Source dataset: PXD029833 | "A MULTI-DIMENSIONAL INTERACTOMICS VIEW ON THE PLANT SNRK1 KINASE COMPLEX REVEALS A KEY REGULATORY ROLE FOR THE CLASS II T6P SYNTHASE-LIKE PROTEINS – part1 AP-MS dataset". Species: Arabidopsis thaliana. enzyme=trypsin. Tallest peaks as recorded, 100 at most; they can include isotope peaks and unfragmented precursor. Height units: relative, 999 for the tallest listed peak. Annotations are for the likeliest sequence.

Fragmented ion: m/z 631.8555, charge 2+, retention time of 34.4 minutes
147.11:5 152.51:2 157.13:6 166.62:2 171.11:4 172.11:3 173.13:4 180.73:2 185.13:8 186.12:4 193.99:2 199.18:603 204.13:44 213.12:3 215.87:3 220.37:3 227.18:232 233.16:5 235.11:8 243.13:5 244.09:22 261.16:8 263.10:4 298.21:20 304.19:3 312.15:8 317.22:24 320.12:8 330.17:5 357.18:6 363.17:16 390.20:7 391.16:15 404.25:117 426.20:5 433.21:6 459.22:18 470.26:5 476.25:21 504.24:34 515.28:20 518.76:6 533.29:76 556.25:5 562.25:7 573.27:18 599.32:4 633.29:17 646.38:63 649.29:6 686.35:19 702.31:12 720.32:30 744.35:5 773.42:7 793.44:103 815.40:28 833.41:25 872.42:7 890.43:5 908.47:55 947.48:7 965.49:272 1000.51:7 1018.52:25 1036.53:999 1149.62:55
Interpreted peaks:
- 147.11: y1 +K
- 204.13: y2 +G
- 317.22: y3 +L
- 404.25: y4 +S
- 533.29: y5 +E
- 646.38: y6 +L
- 793.44: y7 +F
- 908.47: y8 +D
- 965.49: y9 +G
- 1036.53: y10 +A
- 518.76: y10 2+
- 1149.62: y11 +I
- 227.18: b2 +LI
- 298.21: b3 +A
- 470.26: b5 +GD
- 515.28: y5-H2O
- 947.48: y9-H2O
- 1018.52: y10-H2O
- 599.32: b6-H2O
- 199.18: a2
- 157.13: int(IA-CO)
- 171.11: int(LG)
- 185.13: int(IA)
- 233.16: int(FL-CO)
- 235.11: int(DF-CO)
- 243.13: int(LE)
- 244.09: int(AGD)
- 261.16: int(FL)
- 263.10: int(DF)
- 320.12: int(GDF)
- 357.18: int(IAGD)
- 390.20: int(FLE)
- 391.16: int(AGDF)
Peptide call: LIAGDFLESLGK
Reliability: 99%
Elemental formula: C58H95N13O18
Precursor error: +3.7 ppm
Cleavages seen: 11 of 11
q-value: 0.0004
Precursor neutral mass: 1261.696 Da
Order taken from the database: none